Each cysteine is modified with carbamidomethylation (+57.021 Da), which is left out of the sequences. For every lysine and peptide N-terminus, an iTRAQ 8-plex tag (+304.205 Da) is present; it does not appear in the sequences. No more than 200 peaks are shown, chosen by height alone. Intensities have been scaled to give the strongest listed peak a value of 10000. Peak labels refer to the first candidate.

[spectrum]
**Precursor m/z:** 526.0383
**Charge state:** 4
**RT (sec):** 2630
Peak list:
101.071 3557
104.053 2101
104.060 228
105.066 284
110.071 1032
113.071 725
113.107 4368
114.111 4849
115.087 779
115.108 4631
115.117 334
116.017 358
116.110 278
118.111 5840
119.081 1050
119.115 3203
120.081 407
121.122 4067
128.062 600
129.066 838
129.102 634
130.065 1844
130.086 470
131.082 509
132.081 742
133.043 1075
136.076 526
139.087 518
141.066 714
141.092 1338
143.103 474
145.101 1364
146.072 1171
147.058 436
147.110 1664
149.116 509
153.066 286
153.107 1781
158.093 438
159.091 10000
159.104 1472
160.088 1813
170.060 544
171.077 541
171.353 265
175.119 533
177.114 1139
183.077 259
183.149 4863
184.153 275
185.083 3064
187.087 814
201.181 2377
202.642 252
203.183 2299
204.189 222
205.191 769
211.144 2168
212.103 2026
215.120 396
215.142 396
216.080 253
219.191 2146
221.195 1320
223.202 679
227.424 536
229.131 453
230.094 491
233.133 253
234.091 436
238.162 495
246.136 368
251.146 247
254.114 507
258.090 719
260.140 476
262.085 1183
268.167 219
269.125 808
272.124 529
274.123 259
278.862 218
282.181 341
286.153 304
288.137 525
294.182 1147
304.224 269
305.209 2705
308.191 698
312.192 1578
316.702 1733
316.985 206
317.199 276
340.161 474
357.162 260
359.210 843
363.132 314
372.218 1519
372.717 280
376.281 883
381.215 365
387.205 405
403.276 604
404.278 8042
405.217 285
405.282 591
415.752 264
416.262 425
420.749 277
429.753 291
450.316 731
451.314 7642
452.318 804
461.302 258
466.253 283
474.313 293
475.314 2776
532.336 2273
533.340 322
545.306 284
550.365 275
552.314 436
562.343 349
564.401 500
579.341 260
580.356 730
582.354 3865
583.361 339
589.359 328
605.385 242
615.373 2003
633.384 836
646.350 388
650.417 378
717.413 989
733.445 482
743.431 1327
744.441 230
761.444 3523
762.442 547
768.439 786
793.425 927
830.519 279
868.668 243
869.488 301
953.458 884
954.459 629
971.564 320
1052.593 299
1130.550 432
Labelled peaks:
y1 +K	451.314
y2 +M	582.354
y3 +W	768.439
y4 +T	869.488
y6 +TC	1130.550
b1 +V	404.278
b2 +A	475.314
b3 +G	532.336
b4 +T	633.384
b5 +Q	761.444
b7 +PI	971.564
b4-H2O	615.373
b5-H2O	743.431
a1	376.281
a4	605.385
a5	733.445
int TCT	363.132
immonium Q	101.071
immonium M	104.053
immonium C(cam)	133.043
immonium W	159.091
tag ion	305.209
reporter ion	113.107
reporter ion	114.111
reporter ion	115.108
reporter ion	115.117
reporter ion	116.110
reporter ion	118.111
reporter ion	119.115
reporter ion	121.122
b1 13C	405.282
y1 13C	452.318
b3 13C	533.340
y2 13C	583.361
b5-H2O 13C	744.441
b5 13C	762.442
Best candidate: VAGTQPITCTWMK
Confidence: 0.99
Alternatives: none
Mods: only the fixed ones
Formula: C79[13C]14H153N23[15N]2O25S2
Monoisotopic mass: 2100.1321 Da
Share of listed intensity explained: 51%
Backbone bonds with an ion: 10 of 12
Protein: Myosin light chain kinase, smooth muscle (MYLK, A0A452ET89)
Residues: 1242-1254
Taxon: Capra hircus
Observed mass: 2100.124 Da

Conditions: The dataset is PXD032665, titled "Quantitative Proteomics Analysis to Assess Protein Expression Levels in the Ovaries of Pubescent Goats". The sample analysed here came from Capra hircus. The sample: strain: Anhui white goat; material: ovary; itraq mix: prepubertal and pubertal ovaries. The protease here was trypsin. Run on Q Exactive HF.